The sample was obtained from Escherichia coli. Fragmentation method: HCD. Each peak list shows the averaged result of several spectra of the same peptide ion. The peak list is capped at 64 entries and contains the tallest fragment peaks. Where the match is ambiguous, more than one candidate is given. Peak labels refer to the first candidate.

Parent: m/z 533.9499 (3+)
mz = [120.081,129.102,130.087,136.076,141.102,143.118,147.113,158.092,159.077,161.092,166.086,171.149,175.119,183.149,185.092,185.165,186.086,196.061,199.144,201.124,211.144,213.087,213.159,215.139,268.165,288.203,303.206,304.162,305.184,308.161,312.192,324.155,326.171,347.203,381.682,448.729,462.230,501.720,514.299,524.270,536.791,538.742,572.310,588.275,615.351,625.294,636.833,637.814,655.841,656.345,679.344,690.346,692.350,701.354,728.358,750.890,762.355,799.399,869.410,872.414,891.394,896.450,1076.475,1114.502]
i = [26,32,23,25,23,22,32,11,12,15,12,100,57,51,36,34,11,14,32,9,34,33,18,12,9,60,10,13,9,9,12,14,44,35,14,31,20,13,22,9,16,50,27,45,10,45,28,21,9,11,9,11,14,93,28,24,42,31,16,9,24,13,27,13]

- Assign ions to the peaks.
  175.119 → y1
288.203 → y2
514.299 → y4
615.351 → y5
636.833 → y12²⁺
701.354 → y13²⁺
750.890 → y14²⁺
199.144 → b2
872.414 → b9
158.092 → y1-NH3
692.350 → y13-H2O²⁺
171.149 → a2
268.165 → int(PGI)
312.192 → int(ITP)

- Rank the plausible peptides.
  VVEEAPAPGITPELR + a sodium ion in place of a proton (+21.982 Da) (site open), 99%